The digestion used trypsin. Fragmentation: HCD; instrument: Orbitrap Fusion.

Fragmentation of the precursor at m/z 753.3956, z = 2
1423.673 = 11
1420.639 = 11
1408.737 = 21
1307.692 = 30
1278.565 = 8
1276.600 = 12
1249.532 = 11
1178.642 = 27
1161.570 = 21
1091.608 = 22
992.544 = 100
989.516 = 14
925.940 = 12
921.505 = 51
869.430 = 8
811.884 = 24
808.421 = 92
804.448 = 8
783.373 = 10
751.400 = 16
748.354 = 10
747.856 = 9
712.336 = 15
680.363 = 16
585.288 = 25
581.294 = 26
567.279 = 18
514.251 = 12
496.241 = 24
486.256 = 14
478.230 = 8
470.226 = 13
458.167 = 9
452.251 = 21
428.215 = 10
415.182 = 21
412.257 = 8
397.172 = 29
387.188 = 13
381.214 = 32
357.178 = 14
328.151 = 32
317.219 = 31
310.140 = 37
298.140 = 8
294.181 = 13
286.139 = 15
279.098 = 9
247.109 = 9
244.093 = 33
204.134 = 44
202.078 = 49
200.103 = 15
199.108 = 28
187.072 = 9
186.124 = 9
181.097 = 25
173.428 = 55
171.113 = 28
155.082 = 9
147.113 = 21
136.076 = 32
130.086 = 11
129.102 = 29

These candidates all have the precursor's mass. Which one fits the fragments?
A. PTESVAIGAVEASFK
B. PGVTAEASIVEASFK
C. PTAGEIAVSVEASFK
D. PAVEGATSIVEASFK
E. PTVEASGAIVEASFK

Candidate A. Matching b and y ions: 19 for A, 8 for B, 9 for C, 7 for D and 11 for E.

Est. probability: 0.99
Labelled peaks:
992.544 y10
808.421 y8
921.505 y9
310.140 b3-H2O
328.151 b3
381.214 y3
1307.692 y13
129.102 y1-H2O
397.172 b4-H2O
171.113 a2
199.108 b2
1178.642 y12
581.294 y5
181.097 b2-H2O
585.288 b6
496.241 b5-H2O
1091.608 y11
452.251 y4
415.182 b4
1408.737 y14
147.113 y1
567.279 b6-H2O
751.400 y7
680.363 y6
357.178 int GAVE
486.256 a5
294.181 y2
387.188 a4
514.251 b5
130.086 y1-NH3